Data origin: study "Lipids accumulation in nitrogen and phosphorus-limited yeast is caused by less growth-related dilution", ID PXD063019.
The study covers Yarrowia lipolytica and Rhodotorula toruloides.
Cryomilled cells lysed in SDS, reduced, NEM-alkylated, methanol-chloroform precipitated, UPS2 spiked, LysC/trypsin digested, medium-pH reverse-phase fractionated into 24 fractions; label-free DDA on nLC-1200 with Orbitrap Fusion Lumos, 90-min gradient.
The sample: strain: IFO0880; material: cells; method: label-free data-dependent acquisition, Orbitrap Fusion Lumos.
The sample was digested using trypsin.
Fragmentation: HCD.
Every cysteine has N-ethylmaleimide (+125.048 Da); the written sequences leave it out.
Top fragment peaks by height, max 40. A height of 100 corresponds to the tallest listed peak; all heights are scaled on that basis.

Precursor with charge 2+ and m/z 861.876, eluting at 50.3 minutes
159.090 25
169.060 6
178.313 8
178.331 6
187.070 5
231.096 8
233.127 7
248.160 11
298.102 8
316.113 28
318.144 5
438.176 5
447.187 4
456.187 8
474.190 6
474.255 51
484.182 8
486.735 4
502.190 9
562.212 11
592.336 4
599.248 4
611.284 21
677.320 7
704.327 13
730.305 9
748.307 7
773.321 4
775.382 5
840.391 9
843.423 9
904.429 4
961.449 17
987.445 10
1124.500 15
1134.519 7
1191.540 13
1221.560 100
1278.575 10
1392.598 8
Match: EGEWPYGEDSVPETK
Chance of being right: 0.99
Formula: C76H107N17O29
Backbone bonds with an ion: 9 of 14
Observed mass: 1721.737 Da
Fragment assignments: y2 = 248.160; y4 = 474.255; y7 = 775.382; y8 = 904.429; y9 = 961.449; y10 = 1124.500; y11 = 1221.560; y11^2 = 611.284; y12^2 = 704.327; b2 = 187.070; b3 = 316.113; b4 = 502.190; b5 = 599.248; b2-18 = 169.060; b3-18 = 298.102; b4-18 = 484.182; int ET = 231.096; int PYG = 318.144; int PYGE = 447.187; int PYGED = 562.212; Imm-W = 159.090